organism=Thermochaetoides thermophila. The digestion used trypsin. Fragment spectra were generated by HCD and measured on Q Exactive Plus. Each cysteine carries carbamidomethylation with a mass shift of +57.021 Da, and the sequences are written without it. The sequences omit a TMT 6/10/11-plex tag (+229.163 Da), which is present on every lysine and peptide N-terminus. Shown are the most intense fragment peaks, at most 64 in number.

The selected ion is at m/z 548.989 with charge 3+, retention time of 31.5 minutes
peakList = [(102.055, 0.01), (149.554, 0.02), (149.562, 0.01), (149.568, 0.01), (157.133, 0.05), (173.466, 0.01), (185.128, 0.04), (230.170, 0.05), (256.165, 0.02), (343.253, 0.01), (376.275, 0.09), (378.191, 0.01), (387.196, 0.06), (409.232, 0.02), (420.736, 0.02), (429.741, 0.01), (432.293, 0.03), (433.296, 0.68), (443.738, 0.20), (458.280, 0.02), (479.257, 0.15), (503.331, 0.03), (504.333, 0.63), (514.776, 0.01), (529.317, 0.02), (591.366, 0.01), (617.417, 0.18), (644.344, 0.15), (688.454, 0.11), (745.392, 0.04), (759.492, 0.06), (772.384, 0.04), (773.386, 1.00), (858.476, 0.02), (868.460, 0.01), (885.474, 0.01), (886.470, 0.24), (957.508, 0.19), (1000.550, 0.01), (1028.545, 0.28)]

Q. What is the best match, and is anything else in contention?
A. IDADEIAALAGK
Chance of being right: 0.99
Other candidates: none

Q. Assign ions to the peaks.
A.
* 773.386 = b5+
* 433.296 = y2+
* 504.333 = y3+
* 1028.545 = b8+
* 886.470 = b6+
* 957.508 = b7+
* 617.417 = y4+
* 644.344 = b4+
* 688.454 = y5+
* 376.275 = y1+
* 759.492 = y6+
* 230.170 = intact tag
* 157.133 = IA-CO internal
* 185.128 = IA internal
* 745.392 = a5+
* 529.317 = b3+
* 458.280 = b2+
* 858.476 = a6+
* 256.165 = IAA internal
* 868.460 = b6-H2O+
* 102.055 = immonium E
* 343.253 = b1+
* 1000.550 = a8+

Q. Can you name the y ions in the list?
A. y1, y2, y3, y4, y5 and y6.

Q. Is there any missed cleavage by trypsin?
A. None.

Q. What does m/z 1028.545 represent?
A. The ion b8+ accounts for m/z 1028.545: the first 8 residues (IDADEIAA), charge 1+.

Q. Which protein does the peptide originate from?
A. Putative ribosome associated protein (CTHT_0006310, G0RYD6, Chaetomium thermophilum), residues 398 to 409.